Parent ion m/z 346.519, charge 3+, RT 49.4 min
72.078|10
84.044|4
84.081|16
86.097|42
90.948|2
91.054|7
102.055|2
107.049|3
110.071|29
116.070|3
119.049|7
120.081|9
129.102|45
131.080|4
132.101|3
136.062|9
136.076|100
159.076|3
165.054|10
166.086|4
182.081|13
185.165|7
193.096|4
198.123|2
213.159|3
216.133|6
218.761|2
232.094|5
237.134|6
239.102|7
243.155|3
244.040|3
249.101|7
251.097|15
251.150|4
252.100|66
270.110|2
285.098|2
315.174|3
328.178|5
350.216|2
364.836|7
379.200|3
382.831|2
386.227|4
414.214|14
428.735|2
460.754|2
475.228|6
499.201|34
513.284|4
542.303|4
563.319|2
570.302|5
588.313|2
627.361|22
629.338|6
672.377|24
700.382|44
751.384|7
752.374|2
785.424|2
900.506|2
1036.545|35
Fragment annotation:
136.08: imm(Y)
700.38: b6
86.10: imm(L/I)
110.07: imm(H)
672.38: a6
84.08: imm(K-NH3)
414.21: internal YLH
182.08: y1
751.38: y6
239.10: y2
475.23: y4
513.28: internal YLHV
131.08: a2
159.08: b2
379.20: internal SKY
588.31: y5
350.22: internal LHV
563.32: b5
428.74: b8²⁺
Possible sequences:
1) ASKYLHVGY - firm
Modifications: none
Chemical formula: C49H72N12O13
Calculated monoisotopic mass: 1036.5342 Da
Matched intensity: 45%
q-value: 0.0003
Source protein: Sorting nexin-2 (SNX2, O60749)
Location: 195-203
Precursor neutral mass: 1036.535 Da

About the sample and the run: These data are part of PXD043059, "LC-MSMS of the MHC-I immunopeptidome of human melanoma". This sample is of Homo sapiens origin. Undigested sample; no protease applied. Measured on orbitrap.